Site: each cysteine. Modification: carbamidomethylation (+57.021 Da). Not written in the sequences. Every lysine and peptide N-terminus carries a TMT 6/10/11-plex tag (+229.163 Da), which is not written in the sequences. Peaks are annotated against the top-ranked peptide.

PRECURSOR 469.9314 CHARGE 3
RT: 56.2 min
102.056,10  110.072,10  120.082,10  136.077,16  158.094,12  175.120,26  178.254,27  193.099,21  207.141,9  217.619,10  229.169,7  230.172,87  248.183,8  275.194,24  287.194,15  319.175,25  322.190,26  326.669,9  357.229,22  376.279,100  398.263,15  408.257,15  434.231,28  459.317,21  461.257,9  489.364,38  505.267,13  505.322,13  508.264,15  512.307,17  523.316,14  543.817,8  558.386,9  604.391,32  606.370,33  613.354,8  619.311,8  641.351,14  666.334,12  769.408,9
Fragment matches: [(376.279, "y1"), (489.364, "y2"), (604.391, "y3"), (287.194, "b1"), (434.231, "b2"), (505.267, "b3"), (619.311, "b4"), (230.172, "cleaved tag")]
Likeliest peptide: GM[Oxidation]ANNADLK, probability 99%
Mods: oxidation on M2
Theoretical neutral mass: 1406.7593 Da
Cleavages seen: 7 of 8
Organism: Desulfitobacterium hafniense
Observed mass: 1406.772 Da
Stretches of unproven order: N5-A6

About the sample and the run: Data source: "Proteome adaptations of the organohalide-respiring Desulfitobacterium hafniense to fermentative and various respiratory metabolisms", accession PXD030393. organism=Desulfitobacterium hafniense DCB-2. The sample: strain: DCB-2; material: cells; extract: OFF-Gel peptide fraction; fraction: 06. Enzyme: trypsin. Data were collected with HCD fragmentation on Orbitrap Fusion Lumos.